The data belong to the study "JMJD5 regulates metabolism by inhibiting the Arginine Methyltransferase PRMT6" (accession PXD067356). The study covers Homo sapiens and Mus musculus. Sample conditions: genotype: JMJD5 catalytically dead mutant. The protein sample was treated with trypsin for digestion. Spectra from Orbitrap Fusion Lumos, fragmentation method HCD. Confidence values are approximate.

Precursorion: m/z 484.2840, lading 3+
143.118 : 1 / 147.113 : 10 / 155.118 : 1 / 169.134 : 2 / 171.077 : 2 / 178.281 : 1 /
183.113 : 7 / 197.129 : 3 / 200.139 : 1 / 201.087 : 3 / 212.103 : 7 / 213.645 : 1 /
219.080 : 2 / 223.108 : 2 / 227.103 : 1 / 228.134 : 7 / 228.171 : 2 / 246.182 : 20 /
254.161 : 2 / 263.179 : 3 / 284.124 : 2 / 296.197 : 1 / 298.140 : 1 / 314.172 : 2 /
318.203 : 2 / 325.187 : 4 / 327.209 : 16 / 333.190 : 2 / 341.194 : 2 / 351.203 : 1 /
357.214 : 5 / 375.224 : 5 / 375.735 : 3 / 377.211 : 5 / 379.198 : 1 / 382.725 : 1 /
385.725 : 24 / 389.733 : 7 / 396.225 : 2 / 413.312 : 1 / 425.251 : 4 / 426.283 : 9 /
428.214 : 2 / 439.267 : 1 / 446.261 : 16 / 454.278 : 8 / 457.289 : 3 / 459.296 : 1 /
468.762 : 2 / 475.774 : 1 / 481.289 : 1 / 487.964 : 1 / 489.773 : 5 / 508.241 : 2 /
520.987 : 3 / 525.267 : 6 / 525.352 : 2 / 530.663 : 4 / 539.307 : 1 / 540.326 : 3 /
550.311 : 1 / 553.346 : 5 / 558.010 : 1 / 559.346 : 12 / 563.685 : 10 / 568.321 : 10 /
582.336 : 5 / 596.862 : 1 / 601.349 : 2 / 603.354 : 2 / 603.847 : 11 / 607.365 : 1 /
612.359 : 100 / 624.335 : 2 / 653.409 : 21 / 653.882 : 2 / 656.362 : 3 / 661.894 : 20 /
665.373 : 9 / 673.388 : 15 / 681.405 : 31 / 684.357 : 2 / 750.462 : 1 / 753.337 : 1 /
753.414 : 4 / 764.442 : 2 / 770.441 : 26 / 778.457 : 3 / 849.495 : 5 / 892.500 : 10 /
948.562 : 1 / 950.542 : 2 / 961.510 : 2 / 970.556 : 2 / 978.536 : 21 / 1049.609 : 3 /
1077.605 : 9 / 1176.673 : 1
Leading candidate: GAVPRSIPNLAEVK, secure, 99%
Elemental formula: C64H111N19O19
Precursor mass error: -0.1 ppm
Matched intensity: 72%
Bonds covered: 12 of 13
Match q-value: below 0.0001
Protein match: Protein deacetylase HDAC6 (HDAC6, Q9UBN7)
Position in protein: 38-51
Taxon: Homo sapiens
Order not shown by the fragments: G1-A2
Peak labels: 147.113 (y1), 169.134 (int. VP-CO), 197.129 (int. VP), 200.139 (a3), 201.087 (int. AE), 212.103 (int. PN), 228.134 (b3), 228.171 (y2-H2O), 246.182 (y2), 254.161 (int. PR), 314.172 (int. LAE), 325.187 (b4), 341.194 (int. PRS), 357.214 (y3-H2O), 375.224 (y3), 377.211 (y7-NH3^2), 385.725 (y7^2), 389.733 (b8^2), 396.225 (int. PNLA), 428.214 (int. NLAE), 446.261 (y4), 454.278 (int. PRSI), 481.289 (b5), 525.267 (int. PNLAE), 540.326 (a6), 550.311 (b6-H2O), 559.346 (y5), 568.321 (b6), 603.354 (y11-H2O^2), 603.847 (y11-NH3^2), 612.359 (y11^2), 624.335 (int. PNLAEV), 653.409 (a7), 656.362 (y6-NH3), 661.894 (y12^2), 665.373 (int. PRSIPN), 673.388 (y6), 681.405 (b7), 750.462 (a8), 753.414 (y7-NH3), 770.441 (y7), 778.457 (b8), 892.500 (b9), 970.556 (y9)